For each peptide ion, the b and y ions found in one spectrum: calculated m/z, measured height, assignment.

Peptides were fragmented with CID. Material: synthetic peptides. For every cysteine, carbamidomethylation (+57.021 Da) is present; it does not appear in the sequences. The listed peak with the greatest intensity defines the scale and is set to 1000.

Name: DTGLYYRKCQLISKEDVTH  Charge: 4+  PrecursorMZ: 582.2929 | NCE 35
178.600 8 y3^2
217.082 395 b2
236.114 10 y4^2
243.457 14 y6^3
257.124 304 y2
272.468 51 y7^3
274.103 238 b3
300.635 38 y5^2
310.163 16 y8^3
333.175 10 b8^3
356.193 244 y3
364.682 48 y6^2
386.518 20 b9^3
387.187 198 b4
390.544 22 y10^3
408.198 134 y7^2
429.205 10 b10^3
435.211 63 b7^2
464.740 57 y8^2
466.899 58 b11^3
471.220 309 y4
486.585 98 y12^3
499.259 45 b8^2
521.282 112 y9^2
533.605 83 b13^3
538.619 289 y13^3
550.251 330 b5
579.274 1 b9^2
585.312 39 y10^2
592.974 1000 y14^3
600.262 403 y5
619.317 292 b15^3
643.303 139 b10^2
657.660 274 b16^3
665.327 276 y11^2
685.023 990 y16^3
690.682 60 b17^3
699.845 328 b11^2
713.314 159 b6
724.365 427 b18^3
728.357 146 y6
729.375 204 y12^2
737.712 314 y18^3
756.387 437 b12^2
799.903 161 b13^2
807.425 68 y13^2
815.389 442 y7
863.951 448 b14^2
869.415 54 b7
888.957 55 y14^2
928.472 252 b15^2
928.473 252 y8
970.488 157 y15^2
985.986 26 b16^2
997.510 44 b8
1035.520 15 b17^2
1041.557 35 y9
1055.541 3 y17^2
1106.065 2 y18^2
1157.541 7 b9
1169.616 3 y10
1285.599 1 b10
1329.647 1 y11
1398.683 1 b11
1457.742 1 y12
1511.767 2 b12

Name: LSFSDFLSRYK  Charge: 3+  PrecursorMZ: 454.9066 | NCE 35
147.113 1 y1
201.123 161 b2
277.158 3 y4^2
310.176 2 y2
333.700 3 y5^2
348.192 1 b3
407.235 99 y6^2
435.224 3 b4
464.748 15 y7^2
466.277 1 y3
508.264 87 y8^2
550.251 16 b5
553.309 14 y4
581.798 1000 y9^2
608.803 1 b10^2
625.314 969 y10^2
666.393 4 y5
697.319 5 b6
813.462 3 y6

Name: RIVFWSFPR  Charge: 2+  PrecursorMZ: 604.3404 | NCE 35
175.119 76 y1
270.192 50 b2
272.172 184 y2
369.261 92 b3
419.240 120 y3
420.214 65 y6^2
469.748 340 y7^2
506.272 192 y4
516.329 172 b4
517.285 60 b8^2
526.290 191 y8^2
692.352 218 y5
702.409 203 b5
789.441 356 b6
839.420 351 y6
936.509 1000 b7
938.488 475 y7
1033.562 202 b8
1051.572 829 y8